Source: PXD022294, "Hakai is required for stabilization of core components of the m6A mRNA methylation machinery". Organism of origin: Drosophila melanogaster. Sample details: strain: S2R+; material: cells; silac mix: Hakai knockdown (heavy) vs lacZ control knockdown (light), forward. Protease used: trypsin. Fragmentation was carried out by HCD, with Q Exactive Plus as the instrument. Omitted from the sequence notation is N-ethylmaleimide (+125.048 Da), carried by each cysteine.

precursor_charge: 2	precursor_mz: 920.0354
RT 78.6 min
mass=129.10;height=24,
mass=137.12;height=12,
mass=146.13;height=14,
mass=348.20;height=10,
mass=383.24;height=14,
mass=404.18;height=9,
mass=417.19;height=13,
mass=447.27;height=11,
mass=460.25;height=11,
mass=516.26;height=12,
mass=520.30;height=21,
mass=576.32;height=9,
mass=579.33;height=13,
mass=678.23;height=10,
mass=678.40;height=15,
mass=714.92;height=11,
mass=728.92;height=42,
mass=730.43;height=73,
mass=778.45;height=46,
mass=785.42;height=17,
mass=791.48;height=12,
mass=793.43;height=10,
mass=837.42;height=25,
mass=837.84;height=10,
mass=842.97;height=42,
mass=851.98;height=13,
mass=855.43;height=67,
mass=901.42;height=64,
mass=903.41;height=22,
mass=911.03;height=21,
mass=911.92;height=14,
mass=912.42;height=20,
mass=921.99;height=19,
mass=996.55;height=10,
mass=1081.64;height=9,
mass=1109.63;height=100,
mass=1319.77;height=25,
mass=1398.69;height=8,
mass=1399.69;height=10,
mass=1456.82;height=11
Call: YAAR(+10)PATAALIPLHVEK(+8) (90%)
Chemical formula: C72[13C]12H137N17[15N]6O22
Bonds covered: 6 of 16
Protein: 2-hydroxyacyl-CoA lyase (Hacl, Q7K3B7)
Neutral mass: 1838.056 Da
Order not fixed by the main ion series: Y1-L10, P12-L13
Fragment ions: 1109.63: b11 | 730.43: y6 | 778.45: b15^2 | 728.92: b14^2 | 842.97: b16^2 | 1319.77: b13 | 911.03: p-H2O^2 | 520.30: y4 | 383.24: y3 | 137.12: y1-H2O | 1456.82: b14 | 447.27: PLHV internal | 996.55: b10 | 348.20: PLH internal | 1081.64: y10-NH3 | 576.32: PLHVE internal